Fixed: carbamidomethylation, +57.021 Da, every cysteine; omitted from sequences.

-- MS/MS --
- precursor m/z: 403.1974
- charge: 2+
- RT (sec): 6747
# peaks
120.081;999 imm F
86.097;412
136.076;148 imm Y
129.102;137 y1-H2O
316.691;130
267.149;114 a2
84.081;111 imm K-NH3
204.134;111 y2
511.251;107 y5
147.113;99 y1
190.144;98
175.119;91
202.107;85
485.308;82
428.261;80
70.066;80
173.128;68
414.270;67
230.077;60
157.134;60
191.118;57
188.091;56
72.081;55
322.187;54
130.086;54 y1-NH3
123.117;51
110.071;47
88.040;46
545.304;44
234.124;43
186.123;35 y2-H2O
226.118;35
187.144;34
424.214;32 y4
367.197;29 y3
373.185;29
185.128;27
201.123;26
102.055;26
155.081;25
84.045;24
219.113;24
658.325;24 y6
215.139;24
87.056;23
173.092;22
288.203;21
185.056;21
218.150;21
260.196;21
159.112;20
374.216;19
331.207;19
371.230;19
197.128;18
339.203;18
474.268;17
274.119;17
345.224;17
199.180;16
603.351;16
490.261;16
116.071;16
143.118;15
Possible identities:
* FFSGYGK: 0.99
Formula: C40H52N8O10; Calculated monoisotopic mass: 804.3806 Da; Mass error: -0.5 ppm; Explained intensity: 45%; Cleavages seen: 6 of 6; Protein match: Serine and arginine rich splicing factor 6a isoform X1 (srsf6a, A0A8M2B8T5); Position in protein: 21-27; Observed mass: 804.380 Da

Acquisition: Biological source: Danio rerio. Sample conditions: material: whole brain homogenate. Digestion: trypsin. Instrument | Q Exactive.